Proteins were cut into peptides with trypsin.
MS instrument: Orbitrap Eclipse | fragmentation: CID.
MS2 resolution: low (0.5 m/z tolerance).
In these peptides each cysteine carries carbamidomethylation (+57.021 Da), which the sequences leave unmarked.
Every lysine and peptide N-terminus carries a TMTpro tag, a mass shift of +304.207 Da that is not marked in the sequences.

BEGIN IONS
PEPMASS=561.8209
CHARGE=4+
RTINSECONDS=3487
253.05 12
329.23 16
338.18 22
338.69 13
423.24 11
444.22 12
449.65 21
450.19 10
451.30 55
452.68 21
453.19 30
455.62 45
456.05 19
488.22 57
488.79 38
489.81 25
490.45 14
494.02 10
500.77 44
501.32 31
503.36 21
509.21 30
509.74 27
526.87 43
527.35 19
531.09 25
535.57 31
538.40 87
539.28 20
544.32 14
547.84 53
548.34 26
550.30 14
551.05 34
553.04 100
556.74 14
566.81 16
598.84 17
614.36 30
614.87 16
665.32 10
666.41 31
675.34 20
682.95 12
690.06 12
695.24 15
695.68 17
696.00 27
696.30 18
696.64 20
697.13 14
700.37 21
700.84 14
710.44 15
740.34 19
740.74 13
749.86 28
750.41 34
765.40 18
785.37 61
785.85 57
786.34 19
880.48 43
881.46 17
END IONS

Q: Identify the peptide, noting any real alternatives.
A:
1) VVYVDHDPVAVAHSK 99%

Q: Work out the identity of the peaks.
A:
451.30: y1
455.62: y10^3+
503.36: b2
538.40: y2
539.28: y2 isotope
556.74: y8^2+
566.81: b7^2+
614.36: y9^2+ or y14^3+
666.41: b3
675.34: y3
682.95: y10^2+
700.37: b10^2+
740.34: y11^2+
750.41: b11^2+
765.40: b4
785.37: b12^2+
880.48: b5
881.46: b5 isotope

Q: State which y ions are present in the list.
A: y1, y2, y3, y8, y10 and y11.